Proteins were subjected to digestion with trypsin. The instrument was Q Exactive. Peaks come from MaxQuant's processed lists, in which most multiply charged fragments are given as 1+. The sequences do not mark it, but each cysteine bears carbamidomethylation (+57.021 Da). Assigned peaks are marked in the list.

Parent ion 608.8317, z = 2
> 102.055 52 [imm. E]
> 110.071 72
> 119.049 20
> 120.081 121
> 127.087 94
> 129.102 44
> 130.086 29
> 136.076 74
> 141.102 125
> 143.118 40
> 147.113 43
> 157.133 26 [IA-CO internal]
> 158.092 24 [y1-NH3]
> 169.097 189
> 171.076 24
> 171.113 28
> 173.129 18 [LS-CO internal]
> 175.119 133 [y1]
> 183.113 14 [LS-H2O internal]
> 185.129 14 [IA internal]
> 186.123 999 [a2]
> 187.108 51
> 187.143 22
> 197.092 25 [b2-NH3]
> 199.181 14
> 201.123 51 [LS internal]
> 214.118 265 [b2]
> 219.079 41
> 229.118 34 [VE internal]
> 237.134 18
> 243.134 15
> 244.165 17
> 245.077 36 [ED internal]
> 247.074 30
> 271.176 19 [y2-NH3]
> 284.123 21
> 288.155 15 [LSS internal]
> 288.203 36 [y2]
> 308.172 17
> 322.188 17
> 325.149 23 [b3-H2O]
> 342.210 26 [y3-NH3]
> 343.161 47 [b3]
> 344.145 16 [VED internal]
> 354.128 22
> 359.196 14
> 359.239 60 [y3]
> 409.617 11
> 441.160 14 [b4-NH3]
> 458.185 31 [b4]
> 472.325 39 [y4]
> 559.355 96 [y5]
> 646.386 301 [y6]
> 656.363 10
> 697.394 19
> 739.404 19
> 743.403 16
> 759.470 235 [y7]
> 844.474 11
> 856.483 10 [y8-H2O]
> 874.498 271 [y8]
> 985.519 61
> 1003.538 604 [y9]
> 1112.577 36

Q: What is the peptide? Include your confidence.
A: NVEDLSSIALR
Confidence in the match: 99%
Competing matches: none

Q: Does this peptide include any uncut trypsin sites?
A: Zero missed sites.

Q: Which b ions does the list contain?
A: b2, b3 and b4.